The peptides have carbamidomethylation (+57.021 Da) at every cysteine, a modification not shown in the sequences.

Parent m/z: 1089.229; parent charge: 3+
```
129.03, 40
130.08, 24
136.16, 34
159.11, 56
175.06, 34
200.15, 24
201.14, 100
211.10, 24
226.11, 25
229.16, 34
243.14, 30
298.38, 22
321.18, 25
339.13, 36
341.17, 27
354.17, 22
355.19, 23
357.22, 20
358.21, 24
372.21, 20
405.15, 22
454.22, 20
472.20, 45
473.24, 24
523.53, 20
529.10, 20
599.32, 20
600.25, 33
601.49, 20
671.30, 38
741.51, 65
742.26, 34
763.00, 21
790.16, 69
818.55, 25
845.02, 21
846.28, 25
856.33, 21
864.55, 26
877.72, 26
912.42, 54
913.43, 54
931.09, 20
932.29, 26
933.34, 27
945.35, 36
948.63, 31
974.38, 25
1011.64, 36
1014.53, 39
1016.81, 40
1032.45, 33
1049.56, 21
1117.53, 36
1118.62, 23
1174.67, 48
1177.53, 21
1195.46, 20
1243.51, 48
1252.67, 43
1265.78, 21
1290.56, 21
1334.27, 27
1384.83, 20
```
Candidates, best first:
* HTLM(ox)TPTFSPGPSPYGPPPIYVGALGPQLTR (prob. 0.90)
Elemental formula: C151H229N37O42S
Calculated monoisotopic mass: 3264.6642 Da
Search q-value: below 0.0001
Identified fragments: 175.06 y1+ +R, 671.30 y6+, 912.42 y9+ +GAL, 1011.64 y10+ +V, 1174.67 y11+ +Y, 1384.83 y13+ +PI, 741.51 y14++ +P, 790.16 y15++ +P, 818.55 y16++ +G, 948.63 y18++ +PY, 1117.53 y22++, 600.25 b5+, 945.35 b8+ +PTF, 1032.45 b9+ +S, 1177.53 b22++, 372.21 y3-NH3+, 211.10 a2+, 136.16 immonium Y

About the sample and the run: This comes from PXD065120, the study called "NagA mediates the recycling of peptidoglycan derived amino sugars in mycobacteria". Derived from Mycolicibacterium smegmatis. The sample: material: whole cells; medium: Middlebrook 7H9; time: mid-exponential phase (OD600 0.8); genotype: nagA deletion mutant. Digestion was done with trypsin. MS/MS acquired on Orbitrap Fusion. MS2 resolution: low (0.5 m/z tolerance).